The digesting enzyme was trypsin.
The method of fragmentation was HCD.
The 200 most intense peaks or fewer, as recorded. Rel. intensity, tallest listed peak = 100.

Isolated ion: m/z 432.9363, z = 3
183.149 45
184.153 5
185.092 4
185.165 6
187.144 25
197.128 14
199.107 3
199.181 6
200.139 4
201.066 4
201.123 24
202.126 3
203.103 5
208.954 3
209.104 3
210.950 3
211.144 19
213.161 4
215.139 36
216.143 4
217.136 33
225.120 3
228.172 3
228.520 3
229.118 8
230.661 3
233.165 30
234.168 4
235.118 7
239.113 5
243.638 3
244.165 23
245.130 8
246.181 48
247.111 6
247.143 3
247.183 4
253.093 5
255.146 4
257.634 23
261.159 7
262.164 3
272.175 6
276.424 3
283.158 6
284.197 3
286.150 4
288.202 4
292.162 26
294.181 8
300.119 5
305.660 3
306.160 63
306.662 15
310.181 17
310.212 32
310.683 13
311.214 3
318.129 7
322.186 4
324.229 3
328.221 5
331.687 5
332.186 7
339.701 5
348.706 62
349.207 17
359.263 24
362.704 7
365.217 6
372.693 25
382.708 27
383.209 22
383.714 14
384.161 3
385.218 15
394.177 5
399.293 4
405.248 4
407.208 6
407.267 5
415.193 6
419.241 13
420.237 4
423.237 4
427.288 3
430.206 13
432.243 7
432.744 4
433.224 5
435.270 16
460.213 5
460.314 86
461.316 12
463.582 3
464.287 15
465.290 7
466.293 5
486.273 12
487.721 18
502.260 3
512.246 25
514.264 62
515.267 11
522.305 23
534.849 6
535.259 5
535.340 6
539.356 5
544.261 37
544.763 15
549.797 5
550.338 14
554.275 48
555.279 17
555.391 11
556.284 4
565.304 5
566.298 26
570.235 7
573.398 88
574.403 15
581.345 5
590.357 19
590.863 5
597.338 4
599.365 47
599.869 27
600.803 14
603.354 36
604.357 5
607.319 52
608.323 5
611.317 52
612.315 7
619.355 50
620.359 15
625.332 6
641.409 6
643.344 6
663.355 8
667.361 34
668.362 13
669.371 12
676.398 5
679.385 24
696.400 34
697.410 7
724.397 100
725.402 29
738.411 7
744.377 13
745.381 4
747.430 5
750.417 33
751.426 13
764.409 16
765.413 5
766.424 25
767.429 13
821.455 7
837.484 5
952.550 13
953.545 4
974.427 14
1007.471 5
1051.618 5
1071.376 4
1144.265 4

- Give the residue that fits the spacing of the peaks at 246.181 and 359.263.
  Spacing 113.082 -> leucine or isoleucine (L/I), residue mass 113.084.

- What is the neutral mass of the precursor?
  That works out to 1295.787 Da: (m/z − 1.00728) × 3.

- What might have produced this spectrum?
  VQ[Deamidated]REPLLTLVK
Est. probability: 99%

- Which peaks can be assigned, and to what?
  b6 = 724.397; y5 = 573.398; y4 = 460.314; b5^2 = 306.160; b4 = 514.264; b5 = 611.317; y2 = 246.181; y10^2 = 599.365; a6 = 696.400; int LLT-18 = 310.212; b6 M+1 = 725.402; y10^2 M+1 = 599.869; int Q[Deamidated]REP = 512.246; y3 = 359.263; a2 = 201.123; b4^2 = 257.634; y10-18^2 = 590.357; b5^2 M+1 = 306.662; b3 = 385.218; y5 M+1 = 574.403; b7^2 = 419.241; y4 M+1 = 461.316; b4 M+1 = 515.267; y5-18 = 555.391; b2 = 229.118; b6^2 = 362.704; b5 M+1 = 612.315; y9^2 = 534.849; int Q[Deamidated]RE = 415.193; y10-18^2 M+1 = 590.863; b9 = 1051.618; b7 = 837.484; int LLT = 328.221; y2 M+1 = 247.183; y4^2 = 230.661; int LLT-18 M+1 = 311.214; y2-18 = 228.172; int PLL = 324.229; a2 M+1 = 202.126

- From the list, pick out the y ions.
  y2, y3, y4, y5, y9 and y10.